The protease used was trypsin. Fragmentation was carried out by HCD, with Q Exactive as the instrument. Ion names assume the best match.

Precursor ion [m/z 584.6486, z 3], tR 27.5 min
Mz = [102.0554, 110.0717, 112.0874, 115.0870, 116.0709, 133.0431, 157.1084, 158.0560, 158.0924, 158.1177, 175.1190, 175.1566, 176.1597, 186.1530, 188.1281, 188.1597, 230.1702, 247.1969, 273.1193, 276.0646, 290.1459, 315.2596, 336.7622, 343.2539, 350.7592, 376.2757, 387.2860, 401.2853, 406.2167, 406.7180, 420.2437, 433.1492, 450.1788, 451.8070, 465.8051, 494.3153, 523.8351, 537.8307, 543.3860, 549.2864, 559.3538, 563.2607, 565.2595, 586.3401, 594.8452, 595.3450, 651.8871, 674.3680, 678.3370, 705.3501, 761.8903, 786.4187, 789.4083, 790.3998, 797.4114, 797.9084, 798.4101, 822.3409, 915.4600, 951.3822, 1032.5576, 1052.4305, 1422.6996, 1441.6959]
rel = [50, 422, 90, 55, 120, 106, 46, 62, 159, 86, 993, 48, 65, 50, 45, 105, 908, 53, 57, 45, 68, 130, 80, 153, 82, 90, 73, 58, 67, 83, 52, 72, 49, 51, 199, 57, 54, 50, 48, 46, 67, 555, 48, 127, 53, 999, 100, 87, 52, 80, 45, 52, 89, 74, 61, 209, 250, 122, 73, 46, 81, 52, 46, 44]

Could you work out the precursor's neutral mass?
By the relation M = (m/z − 1.00728) × 3, M is 1750.924 Da.

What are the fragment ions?
175.1190 -> y1 +R, 290.1459 -> y2 +D, 450.1788 -> y3 +C[Carbamidomethyl], 563.2607 -> y4 +L, 822.3409 -> y7 +GSD, 951.3822 -> y8 +E, 1052.4305 -> y9 +T, 705.3501 -> y10²⁺ +K[TMT6plex], 343.2539 -> b1 +[TMT6plex]-L, 350.7592 -> b2²⁺ +K[TMT6plex], 401.2853 -> b3²⁺ +T, 465.8051 -> b4²⁺ +E, 494.3153 -> b5²⁺ +G, 537.8307 -> b6²⁺ +S, 595.3450 -> b7²⁺ +D, 651.8871 -> b8²⁺ +L, 789.4083 -> b10²⁺ +C[Carbamidomethyl]D, 157.1084 -> y1-H2O, 158.0924 -> y1-NH3, 273.1193 -> y2-NH3, 433.1492 -> y3-NH3, 586.3401 -> b7-H2O²⁺, 315.2596 -> a1, 276.0646 -> int(C[Carbamidomethyl]D), 102.0554 -> imm(E), 112.0874 -> imm(R-NH3), 133.0431 -> imm(C(cam)), 230.1702 -> whole tag

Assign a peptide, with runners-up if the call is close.
* [TMT6plex]-LK[TMT6plex]TEGSDLC[Carbamidomethyl]DR: high

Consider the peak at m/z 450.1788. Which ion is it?
At m/z 450.1788: y3, corresponding to the last 3 residues (CDR), charge 1+.

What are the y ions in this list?
y1, y2, y3, y4, y7, y8, y9 and y10.

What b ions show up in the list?
b1, b2, b3, b4, b5, b6, b7, b8 and b10.

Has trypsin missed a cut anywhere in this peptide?
Missed sites: 1, after K2.